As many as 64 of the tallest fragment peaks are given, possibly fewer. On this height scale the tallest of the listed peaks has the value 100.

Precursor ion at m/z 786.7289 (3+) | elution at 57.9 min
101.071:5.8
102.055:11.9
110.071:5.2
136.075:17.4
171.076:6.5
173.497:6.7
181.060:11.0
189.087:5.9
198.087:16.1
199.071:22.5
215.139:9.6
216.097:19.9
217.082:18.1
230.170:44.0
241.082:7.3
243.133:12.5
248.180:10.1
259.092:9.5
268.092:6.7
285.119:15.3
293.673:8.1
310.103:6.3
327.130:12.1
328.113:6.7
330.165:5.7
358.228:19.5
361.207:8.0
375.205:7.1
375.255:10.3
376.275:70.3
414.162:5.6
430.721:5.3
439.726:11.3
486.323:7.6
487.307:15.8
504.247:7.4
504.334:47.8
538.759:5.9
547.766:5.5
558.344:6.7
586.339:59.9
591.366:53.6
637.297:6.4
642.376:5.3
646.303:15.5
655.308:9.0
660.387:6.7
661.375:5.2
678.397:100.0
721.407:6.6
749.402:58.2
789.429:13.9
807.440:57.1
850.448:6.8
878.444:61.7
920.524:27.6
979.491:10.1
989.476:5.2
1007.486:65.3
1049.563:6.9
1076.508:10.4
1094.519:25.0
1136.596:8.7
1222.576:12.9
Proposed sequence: (tmt)-QK(succ)YEESQSELESSQK(tmt) (90%)
Modified residues: a TMT 6/10/11-plex tag on the N-terminus, succinylation on K2 and a TMT 6/10/11-plex tag on K15
Monoisotopic mass: 2357.1640 Da
Precursor mass error: +0.4 ppm
Explained intensity: 90%
Bonds covered: 14 of 14
Precursor neutral mass: 2357.165 Da
Interpreted peaks: 101.07 imm. Q, 102.06 imm. E, 136.08 imm. Y, 189.09 internal ES-CO, 198.09 internal SQ-H2O, 199.07 internal ES-H2O, 215.14 internal EL-CO, 216.10 internal SQ, 217.08 internal ES, 230.17 whole tag, 241.08 internal EE-H2O, 243.13 internal EL, 259.09 internal EE, 293.67 b2++, 330.17 internal SEL, 358.23 b1+, 375.21 b3++, 376.28 y1+, 430.72 b4-H2O++, 439.73 b4++, 486.32 y2-H2O+, 487.31 y2-NH3+, 504.25 b5++, 504.33 y2+, 538.76 b6-H2O++, 547.77 b6++, 558.34 a2+, 586.34 b2+, 591.37 y3+, 646.30 b8-H2O++, 655.31 b8++, 660.39 y4-H2O+, 661.38 y4-NH3+, 678.40 y4+, 721.41 a3+, 749.40 b3+, 789.43 y5-H2O+, 807.44 y5+, 850.45 a4+, 878.44 b4+, 920.52 y6+, 979.49 a5+, 989.48 b5-H2O+, 1007.49 b5+, 1049.56 y7+, 1076.51 b6-H2O+, 1094.52 b6+, 1136.60 y8+, 1222.58 b7+

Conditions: The sample material stems from Sus scrofa domesticus. Experimental condition: strain: Large White; material: myocardial tissue. enzyme=trypsin. These are HCD spectra acquired on Orbitrap Fusion.